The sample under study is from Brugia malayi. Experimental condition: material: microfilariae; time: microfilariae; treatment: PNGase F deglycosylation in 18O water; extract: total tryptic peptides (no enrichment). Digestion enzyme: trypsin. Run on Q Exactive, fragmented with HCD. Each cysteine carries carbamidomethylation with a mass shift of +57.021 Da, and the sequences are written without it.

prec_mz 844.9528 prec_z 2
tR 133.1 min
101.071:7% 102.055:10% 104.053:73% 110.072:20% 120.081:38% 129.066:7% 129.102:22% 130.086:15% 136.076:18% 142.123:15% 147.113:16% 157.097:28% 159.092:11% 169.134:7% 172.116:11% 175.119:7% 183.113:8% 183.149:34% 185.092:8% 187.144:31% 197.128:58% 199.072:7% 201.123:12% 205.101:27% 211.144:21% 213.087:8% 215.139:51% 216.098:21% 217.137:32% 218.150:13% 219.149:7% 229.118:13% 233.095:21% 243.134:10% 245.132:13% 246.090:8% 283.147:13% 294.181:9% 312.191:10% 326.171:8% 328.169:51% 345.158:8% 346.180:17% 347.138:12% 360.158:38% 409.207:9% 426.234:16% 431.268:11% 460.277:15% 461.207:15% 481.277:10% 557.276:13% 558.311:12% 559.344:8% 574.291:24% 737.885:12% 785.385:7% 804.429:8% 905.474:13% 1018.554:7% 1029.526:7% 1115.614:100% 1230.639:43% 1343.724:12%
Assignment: ITMLDPLTNMVELAK (prob. 99%)
Modifications: none
Formula: C74H129N17O23S2
Monoisotopic mass: 1687.8889 Da
Mass error: +1.3 ppm
Bond coverage: 11 of 14
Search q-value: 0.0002
Protein match: Cytosol aminopeptidase domain-containing protein (Bma-lap-2, A0A4E9FSX9)
Observed mass: 1687.891 Da
Identified fragments: 1115.61 (y10) | 104.05 (imm M) | 197.13 (b2-H2O) | 328.17 (b3-H2O) | 215.14 (b2) | 1230.64 (y11) | 360.16 (internal MLD) | 183.15 (internal PL-CO) | 217.14 (internal ML-CO) | 187.14 (a2) | 205.10 (internal TM-CO) | 574.29 (b5) | 129.10 (y1-H2O) | 211.14 (internal PL) | 233.10 (internal TM) | 216.10 (internal TN) | 346.18 (b3) | 147.11 (y1) | 426.23 (internal PLTN) | 461.21 (internal TMLD) | 130.09 (y1-NH3) | 460.28 (y4) | 218.15 (y2) | 557.28 (internal PLTNM) | 245.13 (internal ML) | 229.12 (internal LD) | 905.47 (y8) | 1343.72 (y12) | 737.89 (y13 2+) | 558.31 (y10 2+) | 201.12 (y2-NH3) | 347.14 (internal TNM) | 243.13 (internal EL) | 312.19 (internal PLT) | 102.06 (imm E) | 294.18 (internal PLT-H2O) | 246.09 (internal NM) | 185.09 (internal DP-CO) | 559.34 (y5) | 804.43 (y7) | 326.17 (internal LDP) | 213.09 (internal DP) | 345.16 (internal NMV) | 1018.55 (y9)